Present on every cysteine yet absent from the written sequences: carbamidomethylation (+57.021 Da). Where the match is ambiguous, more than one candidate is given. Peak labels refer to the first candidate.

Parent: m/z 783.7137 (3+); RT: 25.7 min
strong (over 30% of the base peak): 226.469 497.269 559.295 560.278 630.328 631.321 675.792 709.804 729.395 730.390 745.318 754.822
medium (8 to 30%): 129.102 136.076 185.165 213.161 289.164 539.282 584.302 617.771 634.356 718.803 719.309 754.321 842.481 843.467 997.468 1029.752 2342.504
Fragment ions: y6 630.328 | b15-H2O²⁺ 745.318 | y5 559.295 | y7 729.395 | b14-H2O²⁺ 709.804 | b15²⁺ 754.321 | y8 842.481 | b14²⁺+i 719.309 | b14²⁺ 718.803 | b12²⁺ 617.771 | y2 289.164
Top hit: SDGQTVHASHVDDSALVAGVNNR
Assignment confidence: high
Monoisotopic mass: 2348.1105 Da
Precursor error: +3.7 ppm
Bonds covered: 7 of 22
Observed mass: 2348.119 Da

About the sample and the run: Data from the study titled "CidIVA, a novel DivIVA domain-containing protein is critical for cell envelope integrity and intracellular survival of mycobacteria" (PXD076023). Recorded for this sample: organism: Mycobacterium smegmatis; material: cell lysate immunoprecipitate; treatment: anti-FLAG pull-down; time: 12 h growth. enzyme=trypsin. Mass spectrometer: orbitrap. Fragmentation method: HCD.